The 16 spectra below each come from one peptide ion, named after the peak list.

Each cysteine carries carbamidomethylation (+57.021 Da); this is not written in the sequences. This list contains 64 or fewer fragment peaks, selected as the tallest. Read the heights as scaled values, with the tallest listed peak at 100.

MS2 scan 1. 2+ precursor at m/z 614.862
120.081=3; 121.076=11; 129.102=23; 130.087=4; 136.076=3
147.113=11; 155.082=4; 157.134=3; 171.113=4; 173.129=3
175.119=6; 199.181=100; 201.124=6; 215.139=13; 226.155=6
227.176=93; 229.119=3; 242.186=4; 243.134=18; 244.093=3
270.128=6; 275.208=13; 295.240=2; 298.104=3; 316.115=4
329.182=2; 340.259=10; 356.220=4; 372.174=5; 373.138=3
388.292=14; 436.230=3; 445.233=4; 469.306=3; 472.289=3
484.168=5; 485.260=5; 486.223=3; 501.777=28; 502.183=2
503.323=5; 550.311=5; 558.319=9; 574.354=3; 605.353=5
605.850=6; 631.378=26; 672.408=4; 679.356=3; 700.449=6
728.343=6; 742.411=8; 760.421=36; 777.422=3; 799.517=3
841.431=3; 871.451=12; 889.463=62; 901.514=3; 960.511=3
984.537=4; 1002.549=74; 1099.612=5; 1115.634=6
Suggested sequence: LLIEEGADIKK
Chance of being right: 99%
Mods: none; Matched intensity: 84%; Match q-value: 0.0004; Neutral mass: 1227.709 Da
Fragment matches: 147.113 = y1+ +K | 275.208 = y2+ +K | 388.292 = y3+ +I | 503.323 = y4+ +D | 574.354 = y5+ +A | 631.378 = y6+ +G | 760.421 = y7+ +E | 889.463 = y8+ +E | 445.233 = y8++ | 1002.549 = y9+ +I | 501.777 = y9++ | 1115.634 = y10+ +L | 558.319 = y10++ | 227.176 = b2+ +LL | 340.259 = b3+ +I | 469.306 = b4+ +E | 841.431 = b8+ | 129.102 = y1-H2O+ | 130.087 = y1-NH3+ | 742.411 = y7-H2O+ | 871.451 = y8-H2O+ | 436.230 = y8-H2O++ | 984.537 = y9-H2O+ | 199.181 = a2+ | 201.124 = int. DI-CO | 215.139 = int. IE-CO | 229.119 = int. DI | 242.186 = int. IK | 243.134 = int. IE | 244.093 = int. GAD | 298.104 = int. EEG-H2O | 316.115 = int. EEG | 356.220 = int. LIE | 372.174 = int. IEE | 373.138 = int. EGAD | 485.260 = int. LIEE

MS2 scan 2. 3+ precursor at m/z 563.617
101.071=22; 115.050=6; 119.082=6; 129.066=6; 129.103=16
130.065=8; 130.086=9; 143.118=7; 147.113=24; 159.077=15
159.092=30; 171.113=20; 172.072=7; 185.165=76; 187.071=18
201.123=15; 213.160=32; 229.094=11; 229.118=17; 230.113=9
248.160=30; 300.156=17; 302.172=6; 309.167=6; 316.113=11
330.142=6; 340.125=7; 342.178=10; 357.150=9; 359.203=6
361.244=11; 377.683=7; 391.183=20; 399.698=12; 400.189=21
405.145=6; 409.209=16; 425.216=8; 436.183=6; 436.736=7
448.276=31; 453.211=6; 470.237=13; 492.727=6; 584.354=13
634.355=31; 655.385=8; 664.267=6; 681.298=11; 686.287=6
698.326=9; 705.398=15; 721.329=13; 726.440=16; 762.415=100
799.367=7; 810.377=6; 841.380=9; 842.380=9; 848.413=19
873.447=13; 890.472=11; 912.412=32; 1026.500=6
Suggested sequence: IGGNQGGNTQGAWSLTK
Chance of being right: 99%
Mods: none; Matched intensity: 53%; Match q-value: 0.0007; Neutral mass: 1687.829 Da
Fragment matches: 147.113 = y1+ +K | 248.160 = y2+ +T | 361.244 = y3+ +L | 448.276 = y4+ +S | 634.355 = y5+ +W | 705.398 = y6+ +A | 762.415 = y7+ +G | 890.472 = y8+ +Q | 171.113 = b2+ +IG | 342.178 = b4+ +GN | 470.237 = b5+ +Q | 698.326 = b8+ +GGN | 799.367 = b9+ +T | 129.103 = y1-H2O+ | 130.086 = y1-NH3+ | 309.167 = y5-NH3++ | 873.447 = y8-NH3+ | 436.736 = y8-H2O++ | 453.211 = b5-NH3+ | 681.298 = b8-NH3+ | 143.118 = a2+ | 115.050 = int. GG | 129.066 = int. GA | 172.072 = int. GN | 201.123 = int. SL | 229.094 = int. GGN | 230.113 = int. TQ | 302.172 = int. SLT | 330.142 = int. GGNT | 357.150 = int. GGNQ | 101.071 = immonium Q | 159.092 = immonium W

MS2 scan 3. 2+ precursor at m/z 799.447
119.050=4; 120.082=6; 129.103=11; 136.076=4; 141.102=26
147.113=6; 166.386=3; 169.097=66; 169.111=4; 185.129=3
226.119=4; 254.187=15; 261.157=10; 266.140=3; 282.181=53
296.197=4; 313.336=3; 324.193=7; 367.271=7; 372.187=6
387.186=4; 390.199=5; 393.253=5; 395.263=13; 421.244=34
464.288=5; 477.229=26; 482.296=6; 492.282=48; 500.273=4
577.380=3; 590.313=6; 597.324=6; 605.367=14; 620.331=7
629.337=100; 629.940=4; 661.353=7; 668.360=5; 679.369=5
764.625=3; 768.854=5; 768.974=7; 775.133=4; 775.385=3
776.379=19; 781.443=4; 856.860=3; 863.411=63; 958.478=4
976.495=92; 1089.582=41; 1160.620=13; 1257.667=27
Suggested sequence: QLVPAILSDALSENK
Chance of being right: 99%
Mods: none; Matched intensity: 86%; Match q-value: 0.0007; Neutral mass: 1596.879 Da
Fragment matches: 147.113 = y1+ +K | 261.157 = y2+ +N | 390.199 = y3+ +E | 477.229 = y4+ +S | 590.313 = y5+ +L | 661.353 = y6+ +A | 776.379 = y7+ +D | 863.411 = y8+ +S | 976.495 = y9+ +L | 1089.582 = y10+ +I | 1160.620 = y11+ +A | 1257.667 = y12+ +P | 629.337 = y12++ | 129.103 = y1-H2O+ | 372.187 = y3-H2O+ | 958.478 = y9-H2O+ | 620.331 = y12-H2O++ | 324.193 = b3-NH3+ | 421.244 = b4-NH3+ | 492.282 = b5-NH3+ | 605.367 = b6-NH3+ | 141.102 = int. PA-CO | 169.097 = int. PA | 185.129 = int. AI | 282.181 = int. PAI | 387.186 = int. LSDA | 395.263 = int. PAIL | 482.296 = int. PAILS | 597.324 = int. PAILSD

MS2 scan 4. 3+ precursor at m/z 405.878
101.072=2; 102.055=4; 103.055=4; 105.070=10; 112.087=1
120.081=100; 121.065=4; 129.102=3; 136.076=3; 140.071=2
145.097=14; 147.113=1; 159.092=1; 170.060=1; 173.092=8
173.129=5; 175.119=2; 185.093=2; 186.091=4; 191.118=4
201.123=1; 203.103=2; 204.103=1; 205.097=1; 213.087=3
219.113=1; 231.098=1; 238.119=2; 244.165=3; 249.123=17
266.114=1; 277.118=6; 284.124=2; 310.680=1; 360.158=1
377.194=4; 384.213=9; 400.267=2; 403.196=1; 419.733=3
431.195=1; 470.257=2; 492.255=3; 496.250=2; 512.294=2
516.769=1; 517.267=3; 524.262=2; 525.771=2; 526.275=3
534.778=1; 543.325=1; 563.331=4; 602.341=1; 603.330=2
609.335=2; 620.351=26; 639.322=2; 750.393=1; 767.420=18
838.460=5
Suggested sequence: FETAFGYRPK
Chance of being right: 99%
Mods: none; Matched intensity: 80%; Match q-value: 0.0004; Neutral mass: 1214.612 Da
Fragment matches: 147.113 = y1+ +K | 244.165 = y2+ +P | 400.267 = y3+ +R | 563.331 = y4+ +Y | 620.351 = y5+ +G | 310.680 = y5++ | 767.420 = y6+ +F | 384.213 = y6++ | 838.460 = y7+ +A | 419.733 = y7++ | 470.257 = y8++ +T | 534.778 = y9++ +E | 277.118 = b2+ +FE | 129.102 = y1-H2O+ | 603.330 = y5-NH3+ | 750.393 = y6-NH3+ | 525.771 = y9-H2O++ | 360.158 = b3-H2O+ | 431.195 = b4-H2O+ | 249.123 = a2+ | 145.097 = int. TA-CO | 173.092 = int. TA | 191.118 = int. AF-CO | 203.103 = int. ET-CO | 205.097 = int. FG | 213.087 = int. ET-H2O | 219.113 = int. AF | 231.098 = int. ET | 377.194 = int. GYR | 524.262 = int. FGYR | 102.055 = immonium E | 112.087 = immonium R-NH3 | 120.081 = immonium F | 136.076 = immonium Y

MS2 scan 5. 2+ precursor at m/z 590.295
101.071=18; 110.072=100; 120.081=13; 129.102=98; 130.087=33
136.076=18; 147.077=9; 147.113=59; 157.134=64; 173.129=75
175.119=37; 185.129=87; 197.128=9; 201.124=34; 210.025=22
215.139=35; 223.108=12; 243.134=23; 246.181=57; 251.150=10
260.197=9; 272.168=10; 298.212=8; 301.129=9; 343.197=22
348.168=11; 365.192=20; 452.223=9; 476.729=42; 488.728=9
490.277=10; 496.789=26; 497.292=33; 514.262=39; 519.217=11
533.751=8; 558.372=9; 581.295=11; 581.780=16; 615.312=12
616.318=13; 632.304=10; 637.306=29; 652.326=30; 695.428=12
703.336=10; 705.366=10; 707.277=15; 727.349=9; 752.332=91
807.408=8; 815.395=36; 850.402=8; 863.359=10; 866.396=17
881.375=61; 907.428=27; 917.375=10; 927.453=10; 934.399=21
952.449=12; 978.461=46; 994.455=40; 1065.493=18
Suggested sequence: LNHYSFGDVK
Chance of being right: 99%
Mods: none; Matched intensity: 37%; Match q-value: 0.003; Neutral mass: 1178.575 Da
Fragment matches: 147.113 = y1+ +K | 246.181 = y2+ +V | 652.326 = y6+ | 815.395 = y7+ +Y | 952.449 = y8+ +H | 476.729 = y8++ | 533.751 = y9++ +N | 365.192 = b3+ +LNH | 934.399 = b8+ | 129.102 = y1-H2O+ | 130.087 = y1-NH3+ | 343.197 = y3-H2O+ | 348.168 = b3-NH3+ | 917.375 = b8-NH3+ | 581.295 = precursor-H2O++ | 581.780 = precursor-NH3++ | 110.072 = immonium H | 120.081 = immonium F | 136.076 = immonium Y

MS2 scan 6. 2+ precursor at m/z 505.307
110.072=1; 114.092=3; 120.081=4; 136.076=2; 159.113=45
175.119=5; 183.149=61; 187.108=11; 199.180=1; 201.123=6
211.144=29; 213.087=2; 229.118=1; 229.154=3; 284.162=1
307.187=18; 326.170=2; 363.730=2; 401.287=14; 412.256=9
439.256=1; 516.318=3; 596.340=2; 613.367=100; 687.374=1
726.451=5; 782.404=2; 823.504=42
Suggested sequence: SVPLPDLLR
Chance of being right: 99%
Mods: none; Matched intensity: 95%; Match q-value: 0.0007; Neutral mass: 1008.599 Da
Fragment matches: 175.119 = y1+ +R | 401.287 = y3+ +LL | 516.318 = y4+ +D | 613.367 = y5+ +P | 307.187 = y5++ | 726.451 = y6+ +L | 363.730 = y6++ | 823.504 = y7+ +P | 412.256 = y7++ | 187.108 = b2+ +SV | 284.162 = b3+ +P | 596.340 = y5-NH3+ | 159.113 = a2+ | 183.149 = int. PL-CO | 201.123 = int. DL-CO | 211.144 = int. PL | 213.087 = int. PD | 229.118 = int. DL | 326.170 = int. LPD | 439.256 = int. LPDL

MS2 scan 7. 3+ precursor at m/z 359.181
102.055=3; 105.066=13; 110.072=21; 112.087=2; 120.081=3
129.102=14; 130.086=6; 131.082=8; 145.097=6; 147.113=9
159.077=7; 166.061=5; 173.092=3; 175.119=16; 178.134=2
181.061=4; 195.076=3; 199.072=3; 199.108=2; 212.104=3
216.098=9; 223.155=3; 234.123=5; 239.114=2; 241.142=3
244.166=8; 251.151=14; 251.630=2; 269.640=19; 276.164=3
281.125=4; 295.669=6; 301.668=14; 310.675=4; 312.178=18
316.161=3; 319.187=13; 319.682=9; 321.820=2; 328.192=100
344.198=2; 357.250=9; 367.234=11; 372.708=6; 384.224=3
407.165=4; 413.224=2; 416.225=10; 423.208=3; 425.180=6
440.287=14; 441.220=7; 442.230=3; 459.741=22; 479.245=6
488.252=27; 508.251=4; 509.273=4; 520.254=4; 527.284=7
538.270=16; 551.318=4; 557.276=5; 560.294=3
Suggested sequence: LHTADPEHR
Chance of being right: 99%
Mods: none; Matched intensity: 20%; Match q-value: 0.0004; Neutral mass: 1074.521 Da
Fragment matches: 175.119 = y1+ +R | 312.178 = y2+ +H | 441.220 = y3+ +E | 251.151 = b2+ +LH | 538.270 = b5+ +TAD | 423.208 = y3-H2O+ | 520.254 = b5-H2O+ | 223.155 = a2+ | 425.180 = int. HTAD | 102.055 = immonium E | 110.072 = immonium H | 112.087 = immonium R-NH3

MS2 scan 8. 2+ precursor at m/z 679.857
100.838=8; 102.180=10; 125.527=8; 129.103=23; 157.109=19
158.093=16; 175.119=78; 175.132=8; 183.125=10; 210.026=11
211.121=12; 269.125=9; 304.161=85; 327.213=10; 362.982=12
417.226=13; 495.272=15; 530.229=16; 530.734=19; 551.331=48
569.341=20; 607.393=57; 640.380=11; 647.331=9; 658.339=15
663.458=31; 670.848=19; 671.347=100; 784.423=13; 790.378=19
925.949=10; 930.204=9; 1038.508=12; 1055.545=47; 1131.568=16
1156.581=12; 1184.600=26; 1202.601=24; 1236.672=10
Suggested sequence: RAVIEATQGEER
Chance of being right: 99%
Mods: none; Matched intensity: 63%; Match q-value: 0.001; Neutral mass: 1357.699 Da
Fragment matches: 175.119 = y1+ +R | 304.161 = y2+ +E | 790.378 = y7+ | 1131.568 = y10+ +VIE | 1202.601 = y11+ +A | 327.213 = b3+ +RAV | 569.341 = b5+ +IE | 640.380 = b6+ +A | 1055.545 = b10+ | 1184.600 = b11+ +E | 157.109 = y1-H2O+ | 158.093 = y1-NH3+ | 211.121 = b2-NH3+ | 551.331 = b5-H2O+ | 1038.508 = b10-NH3+ | 670.848 = precursor-H2O++ | 671.347 = precursor-NH3++

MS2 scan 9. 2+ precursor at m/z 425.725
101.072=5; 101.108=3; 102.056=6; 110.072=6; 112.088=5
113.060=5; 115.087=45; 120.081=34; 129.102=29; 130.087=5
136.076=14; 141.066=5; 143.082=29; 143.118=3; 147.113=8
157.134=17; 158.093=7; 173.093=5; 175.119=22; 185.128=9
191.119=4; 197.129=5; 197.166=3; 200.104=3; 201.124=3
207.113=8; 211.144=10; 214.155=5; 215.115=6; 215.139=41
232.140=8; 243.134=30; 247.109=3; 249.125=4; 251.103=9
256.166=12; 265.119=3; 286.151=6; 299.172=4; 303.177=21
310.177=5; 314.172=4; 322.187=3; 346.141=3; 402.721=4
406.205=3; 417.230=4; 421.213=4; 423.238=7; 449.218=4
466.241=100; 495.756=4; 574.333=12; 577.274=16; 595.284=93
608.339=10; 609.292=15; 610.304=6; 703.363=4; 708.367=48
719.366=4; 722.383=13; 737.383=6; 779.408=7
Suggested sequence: AALEYAGR
Chance of being right: 99%
Mods: none; Matched intensity: 66%; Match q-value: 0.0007; Neutral mass: 849.435 Da
Fragment matches: 175.119 = y1+ +R | 232.140 = y2+ +G | 303.177 = y3+ +A | 466.241 = y4+ +Y | 595.284 = y5+ +E | 708.367 = y6+ +L | 779.408 = y7+ +A | 143.082 = b2+ +AA | 256.166 = b3+ +L | 158.093 = y1-NH3+ | 215.115 = y2-NH3+ | 286.151 = y3-NH3+ | 449.218 = y4-NH3+ | 577.274 = y5-H2O+ | 115.087 = a2+ | 157.134 = int. AL-CO | 185.128 = int. AL | 215.139 = int. LE-CO | 243.134 = int. LE | 314.172 = int. ALE | 102.056 = immonium E | 112.088 = immonium R-NH3 | 136.076 = immonium Y

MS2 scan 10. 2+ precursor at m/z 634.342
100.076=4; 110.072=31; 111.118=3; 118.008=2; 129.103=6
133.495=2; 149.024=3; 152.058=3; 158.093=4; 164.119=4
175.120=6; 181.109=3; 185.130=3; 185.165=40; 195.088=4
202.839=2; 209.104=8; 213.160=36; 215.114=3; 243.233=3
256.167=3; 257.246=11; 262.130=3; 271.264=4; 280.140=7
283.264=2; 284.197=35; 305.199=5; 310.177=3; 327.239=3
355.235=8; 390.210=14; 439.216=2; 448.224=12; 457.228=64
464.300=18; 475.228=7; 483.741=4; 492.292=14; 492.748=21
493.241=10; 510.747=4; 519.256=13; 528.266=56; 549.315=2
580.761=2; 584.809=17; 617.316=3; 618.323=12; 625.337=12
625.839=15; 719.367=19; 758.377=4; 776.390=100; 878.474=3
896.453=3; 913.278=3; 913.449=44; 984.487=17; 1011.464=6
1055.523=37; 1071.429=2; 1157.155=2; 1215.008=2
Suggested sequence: VIAAHGTVESAGR
Chance of being right: 99%
Mods: none; Matched intensity: 87%; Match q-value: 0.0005; Neutral mass: 1266.669 Da
Fragment matches: 175.120 = y1+ +R | 390.210 = y4+ +SAG | 519.256 = y5+ +E | 618.323 = y6+ +V | 719.367 = y7+ +T | 776.390 = y8+ +G | 913.449 = y9+ +H | 457.228 = y9++ | 984.487 = y10+ +A | 492.748 = y10++ | 1055.523 = y11+ +A | 528.266 = y11++ | 584.809 = y12++ +I | 213.160 = b2+ +VI | 284.197 = b3+ +A | 355.235 = b4+ +A | 492.292 = b5+ +H | 549.315 = b6+ +G | 878.474 = b9+ +TVE | 158.093 = y1-NH3+ | 215.114 = y2-NH3+ | 758.377 = y8-H2O+ | 448.224 = y9-H2O++ | 483.741 = y10-H2O++ | 185.165 = a2+ | 327.239 = a4+ | 464.300 = a5+ | 625.337 = precursor-H2O++ | 181.109 = int. AH-CO | 185.130 = int. IA | 195.088 = int. HG | 209.104 = int. AH | 256.167 = int. IAA | 280.140 = int. AAH | 110.072 = immonium H | 625.839 = precursor-H2O++ isotope

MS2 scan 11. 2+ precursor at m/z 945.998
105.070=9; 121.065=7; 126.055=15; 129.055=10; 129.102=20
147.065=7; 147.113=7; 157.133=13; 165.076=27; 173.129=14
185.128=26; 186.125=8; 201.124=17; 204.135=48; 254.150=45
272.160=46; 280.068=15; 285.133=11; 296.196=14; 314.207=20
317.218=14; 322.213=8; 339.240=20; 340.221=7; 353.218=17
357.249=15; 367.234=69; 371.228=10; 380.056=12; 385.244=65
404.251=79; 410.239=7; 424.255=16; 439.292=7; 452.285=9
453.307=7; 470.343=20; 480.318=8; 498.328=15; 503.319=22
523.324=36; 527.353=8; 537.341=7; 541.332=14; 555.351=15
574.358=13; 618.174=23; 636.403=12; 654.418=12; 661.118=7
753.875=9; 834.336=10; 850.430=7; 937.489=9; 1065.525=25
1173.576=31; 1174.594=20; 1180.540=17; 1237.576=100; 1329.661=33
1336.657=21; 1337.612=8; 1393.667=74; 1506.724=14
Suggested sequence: ALSLLGVGDSQM[Oxidation]EAVSLGK
Chance of being right: 99%
Mods: oxidation on M12; Matched intensity: 73%; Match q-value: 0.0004; Neutral mass: 1889.981 Da
Fragment matches: 147.113 = y1+ +K | 204.135 = y2+ +G | 317.218 = y3+ +L | 404.251 = y4+ +S | 503.319 = y5+ +V | 574.358 = y6+ +A | 850.430 = y8+ +M[Oxidation]E | 1065.525 = y10+ +SQ | 1180.540 = y11+ +D | 1237.576 = y12+ +G | 1336.657 = y13+ +V | 1393.667 = y14+ +G | 753.875 = y15++ +L | 185.128 = b2+ +AL | 272.160 = b3+ +S | 385.244 = b4+ +L | 498.328 = b5+ +L | 555.351 = b6+ +G | 654.418 = b7+ +V | 129.102 = y1-H2O+ | 186.125 = y2-H2O+ | 1173.576 = y12-CH4SO+ | 1329.661 = y14-CH4SO+ | 254.150 = b3-H2O+ | 367.234 = b4-H2O+ | 480.318 = b5-H2O+ | 537.341 = b6-H2O+ | 636.403 = b7-H2O+ | 157.133 = a2+ | 357.249 = a4+ | 527.353 = a6+ | 937.489 = precursor-NH3++ | 173.129 = int. LS-CO | 201.124 = int. LS | 296.196 = int. LSL-H2O | 314.207 = int. LSL | 371.228 = int. SLLG

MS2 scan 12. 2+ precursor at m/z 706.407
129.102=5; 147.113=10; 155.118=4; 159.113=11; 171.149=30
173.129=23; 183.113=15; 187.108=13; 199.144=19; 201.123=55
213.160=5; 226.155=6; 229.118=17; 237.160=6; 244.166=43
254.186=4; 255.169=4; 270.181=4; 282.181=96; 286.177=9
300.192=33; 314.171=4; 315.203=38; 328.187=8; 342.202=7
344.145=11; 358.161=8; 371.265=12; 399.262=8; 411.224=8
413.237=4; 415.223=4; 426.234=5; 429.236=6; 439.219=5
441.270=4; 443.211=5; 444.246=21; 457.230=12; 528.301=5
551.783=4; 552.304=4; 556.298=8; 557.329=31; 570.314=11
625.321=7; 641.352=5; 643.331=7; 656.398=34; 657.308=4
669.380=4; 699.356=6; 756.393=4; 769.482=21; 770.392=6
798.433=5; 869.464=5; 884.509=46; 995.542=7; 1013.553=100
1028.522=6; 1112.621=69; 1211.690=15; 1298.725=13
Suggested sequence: LSVVEDIVLEAPK
Chance of being right: 99%
Mods: none; Matched intensity: 90%; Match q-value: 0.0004; Neutral mass: 1410.799 Da
Fragment matches: 147.113 = y1+ +K | 244.166 = y2+ +P | 315.203 = y3+ +A | 444.246 = y4+ +E | 557.329 = y5+ +L | 656.398 = y6+ +V | 769.482 = y7+ +I | 884.509 = y8+ +D | 1013.553 = y9+ +E | 1112.621 = y10+ +V | 1211.690 = y11+ +V | 1298.725 = y12+ +S | 201.123 = b2+ +LS | 300.192 = b3+ +V | 399.262 = b4+ +V | 528.301 = b5+ +E | 643.331 = b6+ +D | 129.102 = y1-H2O+ | 226.155 = y2-H2O+ | 426.234 = y4-H2O+ | 995.542 = y9-H2O+ | 641.352 = y12-NH3++ | 183.113 = b2-H2O+ | 282.181 = b3-H2O+ | 625.321 = b6-H2O+ | 173.129 = a2+ | 371.265 = a4+ | 159.113 = int. SV-CO | 171.149 = int. VV-CO | 187.108 = int. SV | 199.144 = int. VV | 213.160 = int. IV | 229.118 = int. VE | 286.177 = int. SVV | 314.171 = int. LEA | 328.187 = int. VVE | 342.202 = int. VLE | 344.145 = int. VED | 358.161 = int. EDI | 411.224 = int. LEAP | 413.237 = int. VLEA | 441.270 = int. DIVL | 443.211 = int. VVED | 457.230 = int. VEDI

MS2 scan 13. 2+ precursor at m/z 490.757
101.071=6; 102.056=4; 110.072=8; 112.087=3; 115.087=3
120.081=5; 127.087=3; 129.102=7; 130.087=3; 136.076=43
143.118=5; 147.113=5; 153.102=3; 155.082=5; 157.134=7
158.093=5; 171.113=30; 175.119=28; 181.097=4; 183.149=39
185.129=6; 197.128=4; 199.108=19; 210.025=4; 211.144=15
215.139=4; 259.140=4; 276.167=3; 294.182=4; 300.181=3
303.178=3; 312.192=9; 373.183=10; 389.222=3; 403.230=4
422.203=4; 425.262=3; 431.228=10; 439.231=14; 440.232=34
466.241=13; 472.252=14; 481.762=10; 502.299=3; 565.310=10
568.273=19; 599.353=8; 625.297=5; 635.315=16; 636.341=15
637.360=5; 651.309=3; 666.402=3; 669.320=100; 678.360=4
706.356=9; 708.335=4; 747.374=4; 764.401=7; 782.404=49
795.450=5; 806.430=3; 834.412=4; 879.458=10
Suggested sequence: TPITEYTR
Chance of being right: 99%
Mods: none; Matched intensity: 67%; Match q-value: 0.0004; Neutral mass: 979.499 Da
Fragment matches: 175.119 = y1+ +R | 276.167 = y2+ +T | 439.231 = y3+ +Y | 568.273 = y4+ +E | 669.320 = y5+ +T | 782.404 = y6+ +I | 879.458 = y7+ +P | 440.232 = y7++ | 199.108 = b2+ +TP | 312.192 = b3+ +I | 158.093 = y1-NH3+ | 259.140 = y2-NH3+ | 422.203 = y3-NH3+ | 651.309 = y5-H2O+ | 764.401 = y6-H2O+ | 431.228 = y7-H2O++ | 181.097 = b2-H2O+ | 294.182 = b3-H2O+ | 171.113 = a2+ | 183.149 = int. PI-CO | 197.128 = int. IT-H2O | 211.144 = int. PI | 215.139 = int. IT | 102.056 = immonium E | 112.087 = immonium R-NH3 | 136.076 = immonium Y

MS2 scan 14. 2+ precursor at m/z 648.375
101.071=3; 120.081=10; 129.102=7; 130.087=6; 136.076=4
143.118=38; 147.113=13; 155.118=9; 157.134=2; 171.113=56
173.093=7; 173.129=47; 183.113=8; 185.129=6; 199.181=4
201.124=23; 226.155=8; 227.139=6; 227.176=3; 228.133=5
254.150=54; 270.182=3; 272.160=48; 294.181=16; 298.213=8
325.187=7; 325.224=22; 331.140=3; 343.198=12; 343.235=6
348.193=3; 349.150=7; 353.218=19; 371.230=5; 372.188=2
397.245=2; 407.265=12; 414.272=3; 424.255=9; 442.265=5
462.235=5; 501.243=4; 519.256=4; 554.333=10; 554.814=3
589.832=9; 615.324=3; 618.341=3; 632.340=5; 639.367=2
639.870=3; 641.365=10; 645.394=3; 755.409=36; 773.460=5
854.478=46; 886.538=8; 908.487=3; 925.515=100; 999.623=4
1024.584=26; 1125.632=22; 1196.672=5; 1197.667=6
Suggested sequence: VATVAVNSFLFK
Chance of being right: 99%
Mods: none; Matched intensity: 85%; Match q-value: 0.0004; Neutral mass: 1294.735 Da
Fragment matches: 147.113 = y1+ +K | 294.181 = y2+ +F | 407.265 = y3+ +L | 554.333 = y4+ +F | 641.365 = y5+ +S | 755.409 = y6+ +N | 854.478 = y7+ +V | 925.515 = y8+ +A | 1024.584 = y9+ +V | 1125.632 = y10+ +T | 1196.672 = y11+ +A | 171.113 = b2+ +VA | 272.160 = b3+ +T | 371.230 = b4+ +V | 442.265 = b5+ +A | 129.102 = y1-H2O+ | 130.087 = y1-NH3+ | 908.487 = y8-NH3+ | 589.832 = y11-H2O++ | 254.150 = b3-H2O+ | 353.218 = b4-H2O+ | 424.255 = b5-H2O+ | 143.118 = a2+ | 343.235 = a4+ | 414.272 = a5+ | 639.367 = precursor-H2O++ | 173.093 = int. AT | 173.129 = int. TV-CO | 183.113 = int. TV-H2O | 201.124 = int. TV | 270.182 = int. VAV | 331.140 = int. NSF-H2O | 343.198 = int. ATVA | 348.193 = int. SFL | 349.150 = int. NSF | 372.188 = int. AVNS | 462.235 = int. NSFL | 120.081 = immonium F | 639.870 = precursor-H2O++ isotope | 1197.667 = y11+ isotope

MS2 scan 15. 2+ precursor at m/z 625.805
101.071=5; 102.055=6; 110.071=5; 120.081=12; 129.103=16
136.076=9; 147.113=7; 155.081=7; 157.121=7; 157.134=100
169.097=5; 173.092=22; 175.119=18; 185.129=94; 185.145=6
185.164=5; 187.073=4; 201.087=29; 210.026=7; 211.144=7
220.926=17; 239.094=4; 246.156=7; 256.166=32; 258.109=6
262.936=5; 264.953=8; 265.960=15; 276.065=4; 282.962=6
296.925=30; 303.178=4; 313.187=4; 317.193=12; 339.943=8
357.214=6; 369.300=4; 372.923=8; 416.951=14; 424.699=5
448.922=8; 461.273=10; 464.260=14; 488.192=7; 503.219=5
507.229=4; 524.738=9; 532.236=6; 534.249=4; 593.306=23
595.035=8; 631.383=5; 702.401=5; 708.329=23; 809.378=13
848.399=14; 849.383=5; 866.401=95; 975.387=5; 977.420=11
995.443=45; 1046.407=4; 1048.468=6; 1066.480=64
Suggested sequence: ALAEGTDEFAAR
Chance of being right: 99%
Mods: none; Matched intensity: 66%; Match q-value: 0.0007; Neutral mass: 1249.595 Da
Fragment matches: 175.119 = y1+ +R | 246.156 = y2+ +A | 317.193 = y3+ +A | 464.260 = y4+ +F | 593.306 = y5+ +E | 708.329 = y6+ +D | 809.378 = y7+ +T | 866.401 = y8+ +G | 995.443 = y9+ +E | 1066.480 = y10+ +A | 185.129 = b2+ +AL | 256.166 = b3+ +A | 424.699 = y8-H2O++ | 1048.468 = y10-H2O+ | 524.738 = y10-H2O++ | 157.134 = a2+ | 173.092 = int. AE-CO | 187.073 = int. EG | 201.087 = int. AE | 258.109 = int. AEG | 102.055 = immonium E | 120.081 = immonium F

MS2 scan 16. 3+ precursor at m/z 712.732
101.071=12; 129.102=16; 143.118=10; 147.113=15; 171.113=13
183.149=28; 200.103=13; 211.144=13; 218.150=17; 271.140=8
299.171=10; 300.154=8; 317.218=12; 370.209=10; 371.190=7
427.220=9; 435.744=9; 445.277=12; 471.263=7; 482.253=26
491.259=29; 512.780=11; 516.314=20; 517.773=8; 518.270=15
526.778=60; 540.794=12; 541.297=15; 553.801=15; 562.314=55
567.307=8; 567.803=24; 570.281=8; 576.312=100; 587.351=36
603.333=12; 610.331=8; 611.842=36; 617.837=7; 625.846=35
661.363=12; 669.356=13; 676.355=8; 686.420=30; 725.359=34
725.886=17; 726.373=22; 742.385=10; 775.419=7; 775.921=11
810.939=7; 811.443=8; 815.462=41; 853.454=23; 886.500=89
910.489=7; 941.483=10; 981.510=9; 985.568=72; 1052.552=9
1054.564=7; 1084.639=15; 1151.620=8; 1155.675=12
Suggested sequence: PLNREDKQAVVAEVAAQVAK
Chance of being right: 99%
Mods: none; Matched intensity: 79%; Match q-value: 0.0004; Neutral mass: 2135.174 Da
Fragment matches: 147.113 = y1+ +K | 218.150 = y2+ +A | 317.218 = y3+ +V | 445.277 = y4+ +Q | 516.314 = y5+ +A | 587.351 = y6+ +A | 686.420 = y7+ +V | 815.462 = y8+ +E | 886.500 = y9+ +A | 985.568 = y10+ +V | 1084.639 = y11+ +V | 1155.675 = y12+ +A | 211.144 = b2+ +PL | 610.331 = b5+ +NRE | 725.359 = b6+ +D | 853.454 = b7+ +K | 981.510 = b8+ +Q | 491.259 = b8++ | 1052.552 = b9+ +A | 526.778 = b9++ | 1151.620 = b10+ +V | 576.312 = b10++ | 625.846 = b11++ +V | 661.363 = b12++ +A | 725.886 = b13++ +E | 775.419 = b14++ +V | 810.939 = b15++ +A | 910.489 = b17++ +AQ | 129.102 = y1-H2O+ | 482.253 = b8-H2O++ | 517.773 = b9-H2O++ | 518.270 = b9-NH3++ | 567.307 = b10-H2O++ | 567.803 = b10-NH3++ | 183.149 = a2+ | 143.118 = int. AV-CO | 171.113 = int. AV | 200.103 = int. QA | 271.140 = int. AAQ | 299.171 = int. QAV | 300.154 = int. VAE | 370.209 = int. VAAQ | 371.190 = int. AEVA | 101.071 = immonium Q | 775.921 = b14++ isotope | 811.443 = b15++ isotope

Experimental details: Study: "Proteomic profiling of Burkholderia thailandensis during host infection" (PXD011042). The study's record names Homo sapiens and Burkholderia thailandensis. Proteins were proteolysed with trypsin. Note that the instrument was Q Exactive.